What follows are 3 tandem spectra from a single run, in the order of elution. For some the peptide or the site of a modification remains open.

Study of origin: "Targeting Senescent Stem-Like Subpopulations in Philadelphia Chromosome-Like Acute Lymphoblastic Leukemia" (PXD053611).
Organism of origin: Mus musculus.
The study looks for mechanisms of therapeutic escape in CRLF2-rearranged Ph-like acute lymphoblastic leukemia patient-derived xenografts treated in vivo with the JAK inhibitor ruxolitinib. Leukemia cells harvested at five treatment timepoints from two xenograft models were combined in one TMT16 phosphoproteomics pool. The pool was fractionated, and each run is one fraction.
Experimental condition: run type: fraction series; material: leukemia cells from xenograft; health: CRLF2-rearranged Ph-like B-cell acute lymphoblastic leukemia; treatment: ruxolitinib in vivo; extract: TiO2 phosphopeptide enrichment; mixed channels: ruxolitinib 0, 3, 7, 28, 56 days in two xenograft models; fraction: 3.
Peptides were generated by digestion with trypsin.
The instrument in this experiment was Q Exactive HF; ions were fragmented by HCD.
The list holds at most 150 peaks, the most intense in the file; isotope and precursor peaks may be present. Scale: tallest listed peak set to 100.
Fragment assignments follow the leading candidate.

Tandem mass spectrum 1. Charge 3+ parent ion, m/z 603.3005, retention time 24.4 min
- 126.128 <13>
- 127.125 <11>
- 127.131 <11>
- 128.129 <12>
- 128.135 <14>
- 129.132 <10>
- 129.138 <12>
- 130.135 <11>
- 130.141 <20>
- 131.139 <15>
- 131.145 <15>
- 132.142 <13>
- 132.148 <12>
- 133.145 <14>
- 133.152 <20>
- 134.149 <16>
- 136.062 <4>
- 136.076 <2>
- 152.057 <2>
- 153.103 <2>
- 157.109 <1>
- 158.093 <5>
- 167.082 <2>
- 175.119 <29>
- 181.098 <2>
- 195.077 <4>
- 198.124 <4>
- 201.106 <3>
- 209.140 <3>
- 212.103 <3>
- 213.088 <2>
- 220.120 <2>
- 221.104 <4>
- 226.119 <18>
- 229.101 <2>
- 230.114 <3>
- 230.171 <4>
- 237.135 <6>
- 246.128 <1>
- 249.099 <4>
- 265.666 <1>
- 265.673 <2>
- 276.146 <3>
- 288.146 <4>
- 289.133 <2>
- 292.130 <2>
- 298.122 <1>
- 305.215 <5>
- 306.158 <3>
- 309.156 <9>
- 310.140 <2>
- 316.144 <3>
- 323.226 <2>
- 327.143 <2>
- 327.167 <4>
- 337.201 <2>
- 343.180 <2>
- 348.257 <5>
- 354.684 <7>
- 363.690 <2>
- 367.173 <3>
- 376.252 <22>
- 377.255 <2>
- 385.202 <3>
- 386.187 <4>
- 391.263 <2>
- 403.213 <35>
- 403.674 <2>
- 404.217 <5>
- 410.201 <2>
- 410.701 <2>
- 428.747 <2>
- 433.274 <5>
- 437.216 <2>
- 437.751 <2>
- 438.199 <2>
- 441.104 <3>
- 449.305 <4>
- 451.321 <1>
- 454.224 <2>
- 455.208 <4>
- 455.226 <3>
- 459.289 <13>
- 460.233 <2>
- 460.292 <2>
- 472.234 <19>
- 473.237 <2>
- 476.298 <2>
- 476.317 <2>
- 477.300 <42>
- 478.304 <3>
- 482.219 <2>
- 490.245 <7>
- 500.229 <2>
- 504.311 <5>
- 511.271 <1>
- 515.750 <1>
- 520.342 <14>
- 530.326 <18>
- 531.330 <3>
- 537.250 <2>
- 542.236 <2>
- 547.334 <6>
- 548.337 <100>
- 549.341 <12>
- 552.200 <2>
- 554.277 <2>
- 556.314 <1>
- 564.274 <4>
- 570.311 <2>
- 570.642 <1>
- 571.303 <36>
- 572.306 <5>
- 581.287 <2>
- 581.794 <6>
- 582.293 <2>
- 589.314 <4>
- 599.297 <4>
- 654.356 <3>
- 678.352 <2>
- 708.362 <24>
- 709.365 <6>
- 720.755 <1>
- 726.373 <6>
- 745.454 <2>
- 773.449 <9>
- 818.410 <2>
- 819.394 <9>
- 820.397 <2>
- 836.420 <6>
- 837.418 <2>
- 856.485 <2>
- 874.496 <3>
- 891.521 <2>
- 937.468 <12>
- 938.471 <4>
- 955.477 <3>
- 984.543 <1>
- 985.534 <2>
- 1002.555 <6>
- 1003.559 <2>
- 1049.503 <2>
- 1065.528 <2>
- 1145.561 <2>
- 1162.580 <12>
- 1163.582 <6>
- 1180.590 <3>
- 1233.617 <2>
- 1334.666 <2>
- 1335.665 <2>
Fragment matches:
  126.13 reporter
  127.13 reporter
  127.13 reporter
  128.13 reporter
  128.14 reporter
  129.13 reporter
  129.14 reporter
  130.14 reporter
  130.14 reporter
  131.14 reporter
  131.15 reporter
  132.14 reporter
  132.15 reporter
  133.15 reporter
  133.15 reporter
  134.15 reporter
  157.11 y1-H2O
  158.09 y1-NH3
  175.12 y1
  198.12 int(PQ-CO)
  201.11 int(PM-CO)
  209.14 int(HV-CO)
  212.10 int(QT-H2O)
  226.12 int(PQ)
  229.10 int(PM)
  230.11 int(QT)
  237.14 int(HV)
  289.13 y2-NH3
  305.22 whole tag
  306.16 y2
  309.16 int(PQT-H2O)
  327.17 int(PQT)
  348.26 a1
  354.68 y6-H3PO4(2+)
  367.17 int(TQH)
  376.25 b1
  377.26 b1 M+1
  385.20 y3-H2O
  386.19 y3-NH3
  403.21 y3
  403.67 y6(2+)
  404.22 y3 M+1
  449.31 a2
  455.23 int(PQTQ)
  459.29 b2-H2O
  460.29 b2-H2O M+1
  472.23 y4-H3PO4
  473.24 y4-H3PO4 M+1
  477.30 b2
  478.30 b2 M+1
  520.34 a3
  530.33 b3-H2O
  531.33 b3-H2O M+1
  548.34 b3
  549.34 b3 M+1
  552.20 y4-H2O
  570.31 b8(2+)
  571.30 y5-H3PO4
  572.31 y5-H3PO4 M+1
  581.79 y10-H3PO4(2+)
  582.29 y10-H3PO4(2+) M+1
  654.36 b10-H3PO4(2+)
  708.36 y6-H3PO4
  709.37 y6-H3PO4 M+1
  745.45 a5
  773.45 b5
  836.42 y7-H3PO4
  837.42 y7-H3PO4 M+1
  856.49 b6-H2O
  874.50 b6
  937.47 y8-H3PO4
  938.47 y8-H3PO4 M+1
  984.54 b7-H2O
  985.53 b7-NH3
  1002.56 b7
  1003.56 b7 M+1
  1065.53 y9-H3PO4
  1162.58 y10-H3PO4
  1163.58 y10-H3PO4 M+1
  1233.62 y11-H3PO4
  1334.67 y12-H3PO4
  1335.67 y12-H3PO4 M+1
Suggested sequence: (tmtpro)-ATAPQTQHVS(ph)PMR [0.99]
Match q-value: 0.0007
Protein match: Elongation factor 1-delta (Eef1d, P57776)
Neutral mass: 1806.880 Da

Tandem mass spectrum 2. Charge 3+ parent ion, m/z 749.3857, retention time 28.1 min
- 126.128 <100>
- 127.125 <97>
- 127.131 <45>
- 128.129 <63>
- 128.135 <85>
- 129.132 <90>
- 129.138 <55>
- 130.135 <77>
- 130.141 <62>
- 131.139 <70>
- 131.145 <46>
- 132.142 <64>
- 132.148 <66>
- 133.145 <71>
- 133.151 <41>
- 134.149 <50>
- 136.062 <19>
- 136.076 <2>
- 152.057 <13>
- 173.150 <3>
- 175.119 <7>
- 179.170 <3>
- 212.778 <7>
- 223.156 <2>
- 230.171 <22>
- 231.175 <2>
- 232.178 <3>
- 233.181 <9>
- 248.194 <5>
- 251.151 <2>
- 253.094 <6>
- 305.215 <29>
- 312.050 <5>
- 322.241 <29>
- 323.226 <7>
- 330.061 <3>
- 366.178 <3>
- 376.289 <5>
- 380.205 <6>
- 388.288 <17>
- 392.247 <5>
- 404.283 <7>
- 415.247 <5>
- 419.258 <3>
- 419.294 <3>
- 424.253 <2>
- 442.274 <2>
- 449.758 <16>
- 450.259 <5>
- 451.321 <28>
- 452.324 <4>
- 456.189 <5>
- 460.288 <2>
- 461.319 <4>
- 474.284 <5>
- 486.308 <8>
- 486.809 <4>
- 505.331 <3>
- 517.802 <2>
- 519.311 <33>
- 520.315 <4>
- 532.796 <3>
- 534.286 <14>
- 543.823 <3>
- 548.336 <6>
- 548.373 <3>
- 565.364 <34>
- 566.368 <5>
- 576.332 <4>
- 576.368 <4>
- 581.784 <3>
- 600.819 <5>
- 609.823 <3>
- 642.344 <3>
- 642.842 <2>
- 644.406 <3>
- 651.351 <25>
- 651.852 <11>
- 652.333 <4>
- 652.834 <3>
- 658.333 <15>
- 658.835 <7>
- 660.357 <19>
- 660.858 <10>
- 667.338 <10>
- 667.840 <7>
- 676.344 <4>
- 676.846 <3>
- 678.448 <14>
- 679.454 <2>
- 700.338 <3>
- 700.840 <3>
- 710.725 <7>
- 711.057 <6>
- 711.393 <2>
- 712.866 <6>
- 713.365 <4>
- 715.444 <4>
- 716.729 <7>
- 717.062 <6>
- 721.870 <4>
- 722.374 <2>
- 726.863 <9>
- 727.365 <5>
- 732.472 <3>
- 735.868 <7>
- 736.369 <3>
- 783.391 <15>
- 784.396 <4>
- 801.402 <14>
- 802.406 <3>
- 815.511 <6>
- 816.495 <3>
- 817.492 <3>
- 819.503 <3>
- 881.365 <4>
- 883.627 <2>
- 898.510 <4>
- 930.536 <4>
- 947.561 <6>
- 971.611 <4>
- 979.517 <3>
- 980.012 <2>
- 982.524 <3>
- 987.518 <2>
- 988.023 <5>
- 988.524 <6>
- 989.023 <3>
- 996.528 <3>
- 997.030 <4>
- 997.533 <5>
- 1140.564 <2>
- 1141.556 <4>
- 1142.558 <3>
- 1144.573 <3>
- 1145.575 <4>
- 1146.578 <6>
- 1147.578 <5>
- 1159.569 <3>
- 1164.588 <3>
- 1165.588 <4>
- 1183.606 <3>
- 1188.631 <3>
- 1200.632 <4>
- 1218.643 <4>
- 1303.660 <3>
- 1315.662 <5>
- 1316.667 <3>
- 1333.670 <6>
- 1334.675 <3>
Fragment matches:
  126.13 reporter
  127.13 reporter
  127.13 reporter
  128.13 reporter
  128.14 reporter
  129.13 reporter
  129.14 reporter
  130.14 reporter
  130.14 reporter
  131.14 reporter
  131.15 reporter
  132.14 reporter
  132.15 reporter
  133.15 reporter
  133.15 reporter
  134.15 reporter
  305.22 whole tag
  366.18 int(DHL)
  451.32 y1
  452.32 y1 M+1
  461.32 b1
  474.28 b6(2+)
  517.80 b7(2+)
  548.34 y2-NH3
  565.36 y2
  566.37 y2 M+1
  609.82 b9-H3PO4(2+)
  644.41 b3-NH3
  667.34 b10-H3PO4(2+)
  667.84 b10-H3PO4(2+) M+1
  678.45 y3
  679.45 y3 M+1
  715.44 b4-NH3
  716.73 parent-H3PO4(3+)
  717.06 parent-H3PO4(3+) M+1
  732.47 b4
  735.87 b11-H3PO4(2+)
  736.37 b11-H3PO4(2+) M+1
  815.51 y4
  819.50 b5
  930.54 y5
  947.56 b6
  1218.64 b9-H3PO4
  1333.67 b10-H3PO4
  1334.68 b10-H3PO4 M+1
Suggested sequence: (tmtpro)-RSLASQSS(ph)DDHLNK(tmtpro) [0.85] / (tmtpro)-RSLASQS(ph)SDDHLNK(tmtpro) [0.15]
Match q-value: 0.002
Neutral mass: 2245.135 Da

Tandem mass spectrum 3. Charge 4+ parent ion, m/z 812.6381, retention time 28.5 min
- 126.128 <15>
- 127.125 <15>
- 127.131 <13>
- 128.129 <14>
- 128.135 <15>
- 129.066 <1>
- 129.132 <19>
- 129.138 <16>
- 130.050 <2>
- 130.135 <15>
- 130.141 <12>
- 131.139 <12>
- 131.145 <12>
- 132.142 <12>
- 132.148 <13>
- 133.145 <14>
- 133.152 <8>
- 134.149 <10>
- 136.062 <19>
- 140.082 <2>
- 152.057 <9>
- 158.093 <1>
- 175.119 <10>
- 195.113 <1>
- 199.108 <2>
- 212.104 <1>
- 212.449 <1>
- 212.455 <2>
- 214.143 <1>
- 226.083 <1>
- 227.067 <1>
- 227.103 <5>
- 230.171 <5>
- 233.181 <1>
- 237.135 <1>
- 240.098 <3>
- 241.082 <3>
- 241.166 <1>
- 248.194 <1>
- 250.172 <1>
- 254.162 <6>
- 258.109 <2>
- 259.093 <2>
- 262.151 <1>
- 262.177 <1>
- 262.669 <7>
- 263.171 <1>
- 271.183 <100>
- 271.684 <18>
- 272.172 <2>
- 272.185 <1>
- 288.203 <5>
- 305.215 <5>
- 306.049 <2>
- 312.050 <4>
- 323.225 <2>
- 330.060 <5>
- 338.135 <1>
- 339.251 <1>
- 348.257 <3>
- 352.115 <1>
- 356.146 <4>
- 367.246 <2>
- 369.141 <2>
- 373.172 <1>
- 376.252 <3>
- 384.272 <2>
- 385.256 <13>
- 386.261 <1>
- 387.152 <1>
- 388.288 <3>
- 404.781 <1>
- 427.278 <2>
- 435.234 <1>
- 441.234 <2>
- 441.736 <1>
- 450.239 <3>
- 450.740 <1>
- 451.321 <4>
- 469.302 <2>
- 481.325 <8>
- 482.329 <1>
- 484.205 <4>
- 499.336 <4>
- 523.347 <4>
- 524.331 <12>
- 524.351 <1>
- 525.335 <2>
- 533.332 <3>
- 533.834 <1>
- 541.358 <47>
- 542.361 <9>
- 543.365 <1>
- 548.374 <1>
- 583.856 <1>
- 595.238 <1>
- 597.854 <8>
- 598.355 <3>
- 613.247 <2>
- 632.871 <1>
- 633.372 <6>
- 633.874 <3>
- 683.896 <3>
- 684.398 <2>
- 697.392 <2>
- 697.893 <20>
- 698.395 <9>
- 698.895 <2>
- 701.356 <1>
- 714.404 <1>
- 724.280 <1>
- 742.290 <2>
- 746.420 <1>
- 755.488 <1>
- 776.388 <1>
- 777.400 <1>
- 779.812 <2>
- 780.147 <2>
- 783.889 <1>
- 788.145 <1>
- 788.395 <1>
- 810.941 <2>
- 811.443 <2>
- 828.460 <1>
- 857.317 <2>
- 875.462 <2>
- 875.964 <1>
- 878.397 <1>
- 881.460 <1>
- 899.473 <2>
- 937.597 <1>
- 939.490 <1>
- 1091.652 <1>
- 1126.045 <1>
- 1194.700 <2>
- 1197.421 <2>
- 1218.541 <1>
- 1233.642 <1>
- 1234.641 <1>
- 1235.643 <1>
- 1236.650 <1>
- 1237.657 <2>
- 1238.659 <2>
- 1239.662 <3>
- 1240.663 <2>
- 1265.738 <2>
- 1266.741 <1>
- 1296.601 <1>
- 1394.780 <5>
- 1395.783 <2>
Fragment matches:
  126.13 reporter
  127.13 reporter
  127.13 reporter
  128.13 reporter
  128.14 reporter
  129.13 reporter
  129.14 reporter
  130.14 reporter
  130.14 reporter
  131.14 reporter
  131.15 reporter
  132.14 reporter
  132.15 reporter
  133.15 reporter
  133.15 reporter
  134.15 reporter
  158.09 y1-NH3
  175.12 y1
  199.11 int(EP-CO)
  214.14 y3-NH3(2+)
  227.10 int(EP)
  240.10 int(EQ-H2O)
  241.08 int(EE-H2O)
  254.16 int(PR)
  258.11 int(EQ)
  259.09 int(EE)
  262.67 y4-NH3(2+)
  263.17 y4-NH3(2+) M+1
  271.18 y4(2+)
  271.68 y4(2+) M+1
  272.19 y4(2+) M+2
  288.20 y2
  305.22 whole tag
  338.14 int(EPE-H2O)
  348.26 a1
  356.15 int(EPE)
  367.25 int(PRL)
  369.14 int(EQE-H2O)
  376.25 b1
  387.15 int(EQE)
  404.78 b2(2+)
  427.28 y3-NH3
  450.24 y8-H3PO4(2+)
  450.74 y8-H3PO4(2+) M+1
  469.30 b3(2+)
  484.21 int(PEEQ)
  523.35 y4-H2O
  524.33 y4-NH3
  524.35 y4-H2O M+1
  525.34 y4-NH3 M+1
  533.33 b4(2+)
  533.83 b4(2+) M+1
  541.36 y4
  542.36 y4 M+1
  543.37 y4 M+2
  597.85 b5(2+)
  598.36 b5(2+) M+1
  613.25 int(PEEQE)
  633.37 b6(2+)
  633.87 b6(2+) M+1
  697.89 b7(2+)
  698.40 b7(2+) M+1
  698.90 b7(2+) M+2
  742.29 int(PEEQEE)
  746.42 b8(2+)
  788.15 parent-H3PO4(4+)
  788.40 parent-H3PO4(4+) M+1
  810.94 b9(2+)
  811.44 b9(2+) M+1
  875.46 b10(2+)
  875.96 b10(2+) M+1
  878.40 y15-H3PO4(2+)
  899.47 y8-H3PO4
  937.60 b3
  939.49 b11(2+)
  1126.05 b14(2+)
  1194.70 b5
  1265.74 b6
  1266.74 b6 M+1
  1394.78 b7
  1395.78 b7 M+1
Suggested sequence: (tmtpro)-AK(tmtpro)EQEAEPEEQEEDS(ph)SSDPRLR [0.35] / (tmtpro)-AK(tmtpro)EQEAEPEEQEEDSS(ph)SDPRLR [0.35] / (tmtpro)-AK(tmtpro)EQEAEPEEQEEDSSS(ph)DPRLR [0.25]
Protein match: Microfibrillar-associated protein 1A (Mfap1a, C0HKD8)
Neutral mass: 3246.523 Da